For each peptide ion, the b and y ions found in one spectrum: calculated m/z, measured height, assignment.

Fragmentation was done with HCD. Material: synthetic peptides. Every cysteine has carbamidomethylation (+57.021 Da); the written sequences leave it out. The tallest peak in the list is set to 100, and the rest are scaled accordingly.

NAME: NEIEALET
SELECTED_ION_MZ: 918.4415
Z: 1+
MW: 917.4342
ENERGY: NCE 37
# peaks
244.093 ... 100.0 [b2]
357.177 ... 46.0 [b3]
486.219 ... 13.0 [b4]
557.257 ... 5.0 [b5]
END

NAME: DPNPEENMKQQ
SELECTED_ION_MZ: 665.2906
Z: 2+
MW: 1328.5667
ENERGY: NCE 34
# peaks
147.076 ... 67.0 [y1]
213.087 ... 85.0 [b2]
275.135 ... 26.0 [y2]
327.130 ... 42.0 [b3]
403.230 ... 63.0 [y3]
424.183 ... 6.0 [b4]
502.229 ... 76.0 [y8++]
534.270 ... 23.0 [y4]
553.225 ... 7.0 [b5]
559.251 ... 5.0 [y9++]
592.256 ... 2.0 [b10++]
607.777 ... 2.0 [y10++]
648.313 ... 26.0 [y5]
682.268 ... 7.0 [b6]
777.356 ... 27.0 [y6]
796.311 ... 7.0 [b7]
906.399 ... 17.0 [y7]
927.351 ... 8.0 [b8]
1003.451 ... 100.0 [y8]
1055.446 ... 3.0 [b9]
1117.494 ... 9.0 [y9]
END

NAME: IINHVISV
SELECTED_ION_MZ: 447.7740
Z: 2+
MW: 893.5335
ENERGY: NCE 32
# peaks
118.086 ... 46.0 [y1]
205.118 ... 89.0 [y2]
227.175 ... 8.0 [b2]
239.642 ... 2.0 [b4++]
289.176 ... 5.0 [b5++]
318.202 ... 1.0 [y3]
341.218 ... 4.0 [b3]
478.277 ... 63.0 [b4]
554.330 ... 4.0 [y5]
577.346 ... 100.0 [b5]
668.373 ... 10.0 [y6]
690.430 ... 23.0 [b6]
777.462 ... 7.0 [b7]
781.457 ... 5.0 [y7]
END

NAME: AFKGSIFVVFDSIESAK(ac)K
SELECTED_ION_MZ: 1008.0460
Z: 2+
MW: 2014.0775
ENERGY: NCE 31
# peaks
147.113 ... 15.0 [y1]
317.218 ... 78.0 [y2]
388.255 ... 19.0 [y3]
404.229 ... 48.0 [b4]
475.287 ... 58.0 [y4]
604.330 ... 72.0 [y5]
751.414 ... 22.0 [b7]
804.446 ... 49.0 [y7]
850.482 ... 14.0 [b8]
898.993 ... 22.0 [y16++]
919.473 ... 20.0 [y8]
1066.542 ... 100.0 [y9]
1165.610 ... 94.0 [y10]
1264.678 ... 43.0 [y11]
1411.747 ... 74.0 [y12]
1668.884 ... 19.0 [y15]
END

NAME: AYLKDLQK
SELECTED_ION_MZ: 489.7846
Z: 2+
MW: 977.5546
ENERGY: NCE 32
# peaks
147.113 ... 31.0 [y1]
235.108 ... 64.0 [b2]
275.171 ... 13.0 [y2]
316.192 ... 4.0 [y5++]
348.192 ... 7.0 [b3]
372.734 ... 26.0 [y6++]
388.255 ... 23.0 [y3]
454.266 ... 36.0 [y7++]
503.282 ... 48.0 [y4]
591.314 ... 19.0 [b5]
631.377 ... 81.0 [y5]
704.398 ... 15.0 [b6]
744.461 ... 100.0 [y6]
832.456 ... 5.0 [b7]
907.525 ... 10.0 [y7]
END

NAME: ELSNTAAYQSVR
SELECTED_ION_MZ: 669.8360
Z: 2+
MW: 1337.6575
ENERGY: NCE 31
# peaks
175.119 ... 25.0 [y1]
243.134 ... 21.0 [b2]
274.187 ... 8.0 [y2]
330.166 ... 4.0 [b3]
361.219 ... 23.0 [y3]
489.278 ... 27.0 [y4]
545.257 ... 5.0 [b5]
652.341 ... 64.0 [y5]
723.378 ... 100.0 [y6]
794.416 ... 95.0 [y7]
895.463 ... 53.0 [y8]
1009.506 ... 31.0 [y9]
1096.538 ... 82.0 [y10]
1209.622 ... 2.0 [y11]
END